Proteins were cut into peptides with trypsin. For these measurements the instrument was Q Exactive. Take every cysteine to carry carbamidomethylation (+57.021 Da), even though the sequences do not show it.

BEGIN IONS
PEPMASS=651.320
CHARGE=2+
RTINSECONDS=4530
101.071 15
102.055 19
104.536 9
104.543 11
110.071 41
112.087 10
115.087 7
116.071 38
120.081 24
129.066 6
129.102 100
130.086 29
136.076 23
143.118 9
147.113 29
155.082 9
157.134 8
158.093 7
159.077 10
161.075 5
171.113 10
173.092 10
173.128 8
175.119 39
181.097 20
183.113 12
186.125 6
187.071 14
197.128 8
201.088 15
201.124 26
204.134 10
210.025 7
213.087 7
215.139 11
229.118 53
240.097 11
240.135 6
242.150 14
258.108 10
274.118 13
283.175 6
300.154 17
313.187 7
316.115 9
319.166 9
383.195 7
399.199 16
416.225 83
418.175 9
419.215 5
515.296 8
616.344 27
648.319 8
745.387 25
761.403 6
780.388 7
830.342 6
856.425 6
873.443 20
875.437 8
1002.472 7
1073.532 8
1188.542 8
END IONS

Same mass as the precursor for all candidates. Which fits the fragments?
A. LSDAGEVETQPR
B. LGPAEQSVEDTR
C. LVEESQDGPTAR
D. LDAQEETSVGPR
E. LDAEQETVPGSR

Option: E; peptide: LDAEQETVPGSR.

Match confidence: 99%
Peaks accounted for:
imm. Q	101.071
imm. E	102.055
imm. R-NH3	112.087
y1-NH3	158.093
y1	175.119
a2	201.124
b2	229.118
b3	300.154
DAE internal	316.115
y3	319.166
y4-NH3	399.199
y4	416.225
y5	515.296
y6	616.344
y7	745.387
y8-NH3	856.425
y8	873.443
y9	1002.472
y10	1073.532
y11	1188.542